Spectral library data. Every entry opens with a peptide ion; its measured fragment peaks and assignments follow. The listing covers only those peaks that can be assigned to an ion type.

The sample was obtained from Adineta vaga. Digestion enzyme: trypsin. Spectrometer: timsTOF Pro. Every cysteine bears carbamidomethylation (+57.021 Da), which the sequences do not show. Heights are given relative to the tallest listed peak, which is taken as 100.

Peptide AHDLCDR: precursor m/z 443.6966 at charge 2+
{209.106, 1} <b2>
{272.133, 1} <y2-H2O>
{276.064, 2} <internal-CD>
{290.147, 1} <y2>
{324.131, 4} <b3>
{399.176, 1} <y6-H2O^2+>
{399.669, 2} <y6-NH3^2+>
{433.149, 4} <y3-NH3>
{450.180, 4} <y3>
{546.240, 3} <y4-NH3>
{563.261, 33} <y4>
{661.258, 6} <y5-NH3>
{678.287, 100} <y5>
{815.351, 32} <y6>
Probability correct: 99%

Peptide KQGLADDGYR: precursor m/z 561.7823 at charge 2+
{239.147, 3} <b2-H2O>
{240.135, 3} <b2-NH3>
{257.164, 2} <b2>
{299.172, 3} <internal-QGL>
{395.205, 22} <y3>
{399.273, 3} <a4>
{410.241, 1} <b4-NH3>
{427.266, 6} <b4>
{489.216, 1} <y9-NH3^2+>
{493.204, 3} <y4-NH3>
{510.233, 15} <y4>
{553.268, 12} <p-NH3^2+>
{608.226, 1} <y5-NH3>
{613.330, 6} <b6>
{625.259, 19} <y5>
{679.271, 4} <y6-NH3>
{696.299, 26} <y6>
{711.326, 1} <b7-NH3>
{728.364, 6} <b7>
{767.371, 1} <b8-H2O>
{768.353, 2} <b8-NH3>
{809.377, 10} <y7>
{866.400, 84} <y8>
{976.443, 6} <y9-H2O>
{994.458, 35} <y9>
{1122.556, 100} <p>
Probability correct: 99%

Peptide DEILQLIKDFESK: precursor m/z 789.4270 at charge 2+
{217.085, 2} <a2>
{225.124, 2} <internal-EI-H2O>
{234.145, 2} <y2>
{242.150, 2} <internal-LQ>
{243.134, 4} <internal-EI>
{245.077, 7} <b2>
{358.162, 14} <b3>
{471.245, 8} <b4>
{510.259, 5} <y4>
{545.303, 2} <y9-H2O^2+>
{554.312, 2} <y9^2+>
{599.304, 8} <b5>
{625.283, 8} <y5>
{712.390, 7} <b6>
{753.377, 13} <y6>
{780.416, 3} <p-H2O^2+>
{825.477, 2} <b7>
{848.444, 2} <y7-H2O>
{866.462, 17} <y7>
{979.545, 15} <y8>
{1090.582, 6} <y9-NH3>
{1107.602, 12} <y9>
{1220.695, 18} <y10>
{1333.773, 13} <y11>
{1344.704, 4} <b11>
{1462.814, 4} <y12>
{1577.845, 100} <p>
Probability correct: 99%